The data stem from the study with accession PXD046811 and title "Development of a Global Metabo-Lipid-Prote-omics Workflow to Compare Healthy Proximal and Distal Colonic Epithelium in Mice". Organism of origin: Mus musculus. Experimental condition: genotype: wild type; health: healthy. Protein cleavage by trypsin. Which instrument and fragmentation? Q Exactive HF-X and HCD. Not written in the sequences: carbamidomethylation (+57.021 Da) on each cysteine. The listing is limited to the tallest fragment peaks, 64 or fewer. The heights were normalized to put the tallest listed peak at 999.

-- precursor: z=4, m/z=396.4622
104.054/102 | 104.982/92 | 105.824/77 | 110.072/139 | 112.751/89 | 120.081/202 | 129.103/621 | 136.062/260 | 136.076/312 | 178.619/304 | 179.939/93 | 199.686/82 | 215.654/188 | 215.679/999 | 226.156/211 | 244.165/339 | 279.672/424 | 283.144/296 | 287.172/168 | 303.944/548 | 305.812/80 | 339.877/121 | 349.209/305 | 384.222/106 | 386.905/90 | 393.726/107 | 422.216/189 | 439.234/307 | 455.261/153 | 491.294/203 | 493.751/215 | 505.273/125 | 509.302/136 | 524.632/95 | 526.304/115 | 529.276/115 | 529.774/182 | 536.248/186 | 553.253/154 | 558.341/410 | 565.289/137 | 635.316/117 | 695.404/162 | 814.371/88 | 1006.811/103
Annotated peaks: imm. H = 110.07, y1-H2O+ = 129.10, y2-H2O+ = 226.16, y2+ = 244.17, b3+ = 287.17, b4+ = 384.22, b5+ = 455.26, y8++ = 493.75
Peptide: KASPAAAGPHHWQPK, good, 90%
Calculated monoisotopic mass: 1581.8164 Da
Precursor mass error: +2.0 ppm
Explained intensity: 20%
Bond coverage: 5 of 14
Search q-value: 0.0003
Protein's organism: Mus musculus